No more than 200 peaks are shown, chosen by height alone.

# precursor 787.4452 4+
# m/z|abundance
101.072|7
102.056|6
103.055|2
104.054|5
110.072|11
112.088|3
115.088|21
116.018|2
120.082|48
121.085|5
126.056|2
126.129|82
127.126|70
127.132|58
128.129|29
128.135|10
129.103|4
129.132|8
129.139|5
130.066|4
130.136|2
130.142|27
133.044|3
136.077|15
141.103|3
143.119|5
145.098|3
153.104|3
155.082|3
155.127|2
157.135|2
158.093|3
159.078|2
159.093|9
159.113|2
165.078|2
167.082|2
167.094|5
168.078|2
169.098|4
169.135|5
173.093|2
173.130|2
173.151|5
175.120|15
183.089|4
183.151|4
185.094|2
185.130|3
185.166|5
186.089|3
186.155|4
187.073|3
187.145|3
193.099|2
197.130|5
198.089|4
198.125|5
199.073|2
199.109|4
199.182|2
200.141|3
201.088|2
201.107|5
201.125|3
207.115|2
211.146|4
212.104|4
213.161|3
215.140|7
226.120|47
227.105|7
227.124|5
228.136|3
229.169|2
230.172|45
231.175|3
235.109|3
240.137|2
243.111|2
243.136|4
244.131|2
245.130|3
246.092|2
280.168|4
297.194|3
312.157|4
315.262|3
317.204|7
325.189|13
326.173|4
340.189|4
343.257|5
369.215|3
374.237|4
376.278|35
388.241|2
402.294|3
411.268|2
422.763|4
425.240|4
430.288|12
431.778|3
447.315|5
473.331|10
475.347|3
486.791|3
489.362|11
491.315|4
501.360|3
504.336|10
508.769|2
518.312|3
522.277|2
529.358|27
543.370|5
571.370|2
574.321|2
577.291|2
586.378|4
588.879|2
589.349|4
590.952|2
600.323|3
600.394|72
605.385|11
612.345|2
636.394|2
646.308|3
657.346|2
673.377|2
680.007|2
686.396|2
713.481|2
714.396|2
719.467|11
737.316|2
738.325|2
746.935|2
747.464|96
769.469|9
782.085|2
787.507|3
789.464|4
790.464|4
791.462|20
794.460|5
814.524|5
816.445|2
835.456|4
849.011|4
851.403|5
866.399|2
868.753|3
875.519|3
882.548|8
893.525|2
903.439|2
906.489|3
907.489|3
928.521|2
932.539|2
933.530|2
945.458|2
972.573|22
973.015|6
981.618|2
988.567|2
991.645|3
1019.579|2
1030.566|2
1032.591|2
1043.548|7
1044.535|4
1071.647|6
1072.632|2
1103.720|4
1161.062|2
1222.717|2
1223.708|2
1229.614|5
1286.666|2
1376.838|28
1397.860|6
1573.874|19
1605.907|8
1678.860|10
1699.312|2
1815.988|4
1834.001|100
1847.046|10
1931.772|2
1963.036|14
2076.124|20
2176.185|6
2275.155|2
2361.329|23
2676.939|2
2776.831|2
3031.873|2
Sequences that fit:
* [TMT6plex]-SLVAFPQVLEPMNDK[TMT6plex]LDWTQK[TMT6plex] (high, 99%)
Mods: a TMT 6/10/11-plex tag on the N-terminus, a TMT 6/10/11-plex tag on K15 and a TMT 6/10/11-plex tag on K21; Chemical formula: C136[13C]12H235N30[15N]3O39S; Theoretical neutral mass: 3145.7454 Da; Share of listed intensity explained: 67%; Backbone bonds with an ion: 17 of 20; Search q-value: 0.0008; From protein: DUF3300 domain-containing protein (H16_A1272, Q0KC59); Protein's organism: Cupriavidus necator; Precursor neutral mass: 3145.752 Da
Fragment matches: 101.07 (Imm-Q), 102.06 (Imm-E), 104.05 (Imm-M), 120.08 (Imm-F), 121.09 (Imm-F 13C), 126.13 (reporter ion), 127.13 (reporter ion), 127.13 (reporter ion), 128.13 (reporter ion), 128.14 (reporter ion), 129.13 (reporter ion), 129.14 (reporter ion), 130.14 (reporter ion), 130.14 (reporter ion), 159.09 (Imm-W), 185.17 (internal-LV-CO), 198.13 (internal-PQ-CO), 199.11 (internal-EP-CO), 200.14 (internal-QV-CO), 213.16 (internal-LV), 215.14 (internal-LE-CO), 226.12 (internal-PQ), 227.11 (internal-EP), 227.12 (internal-PQ 13C), 228.14 (internal-QV), 230.17 (intact tag), 231.18 (intact tag 13C), 243.14 (internal-LE), 245.13 (internal-FP), 246.09 (internal-MN), 317.20 (b(1)), 325.19 (internal-PQV), 340.19 (internal-LEP), 376.28 (y(1)), 402.29 (a(2)), 430.29 (b(2)), 501.36 (a(3)), 504.34 (y(2)), 529.36 (b(3)), 586.38 (internal-DK[TMT6plex]L), 600.39 (b(4)), 605.39 (y(3)), 719.47 (a(5)), 747.46 (b(5)), 791.46 (y(4)), 794.46 (y(9)-H2O(2+)), 906.49 (y(5)), 907.49 (y(5) 13C), 928.52 (internal-PMNDK[TMT6plex]L), 972.57 (b(7)), 973.02 (y(12)-H2O(2+)), 1019.58 (y(6)), 1071.65 (b(8)), 1376.84 (y(7)), 1605.91 (y(9)), 1815.99 (y(11)-H2O), 1834.00 (y(11)), 1963.04 (y(12)), 2076.12 (y(13))

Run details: Derived from Cupriavidus necator H16. Conditions of this sample: strain: H16; material: cells. Peptides were produced with trypsin as the protease. Mass spectrometer used: Q Exactive. These are deconvoluted peaks, so an ion of higher charge, the precursor included, can appear at its 1+ m/z.